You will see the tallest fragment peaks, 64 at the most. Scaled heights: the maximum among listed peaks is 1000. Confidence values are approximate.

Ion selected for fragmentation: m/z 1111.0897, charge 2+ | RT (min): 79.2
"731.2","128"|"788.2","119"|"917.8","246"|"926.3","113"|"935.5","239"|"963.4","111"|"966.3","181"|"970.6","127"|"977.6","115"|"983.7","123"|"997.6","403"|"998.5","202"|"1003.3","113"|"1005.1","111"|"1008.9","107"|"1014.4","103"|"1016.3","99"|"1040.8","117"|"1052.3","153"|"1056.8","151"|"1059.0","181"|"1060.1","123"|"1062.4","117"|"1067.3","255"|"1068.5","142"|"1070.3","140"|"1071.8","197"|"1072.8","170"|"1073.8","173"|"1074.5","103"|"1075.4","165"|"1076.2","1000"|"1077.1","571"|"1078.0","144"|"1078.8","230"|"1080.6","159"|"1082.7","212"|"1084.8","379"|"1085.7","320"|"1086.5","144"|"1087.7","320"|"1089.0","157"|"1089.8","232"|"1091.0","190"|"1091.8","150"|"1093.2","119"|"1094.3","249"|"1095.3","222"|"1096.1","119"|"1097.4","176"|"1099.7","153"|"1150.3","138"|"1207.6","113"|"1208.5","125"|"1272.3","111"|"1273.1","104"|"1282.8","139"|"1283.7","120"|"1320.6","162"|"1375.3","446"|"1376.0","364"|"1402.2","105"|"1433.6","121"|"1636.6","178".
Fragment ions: 731.2 is y6, 1094.3 is y9, 1207.6 is y10, 1320.6 is y11, 1433.6 is y12, 997.6 is y18++, 788.2 is b8, 1014.4 is b10, 1375.3 is b13
Peptide candidates:
1) [Carbamidomethyl]-GILSGTSDLLLTFDEAEVRK (prob. 0.35)
2) none of these (prob. 0.65)
Observed mass: 2220.165 Da

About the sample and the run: The sample was digested using trypsin. Peptides were fragmented with CID. Fragments were measured at unit resolution, so match them within 0.5 m/z.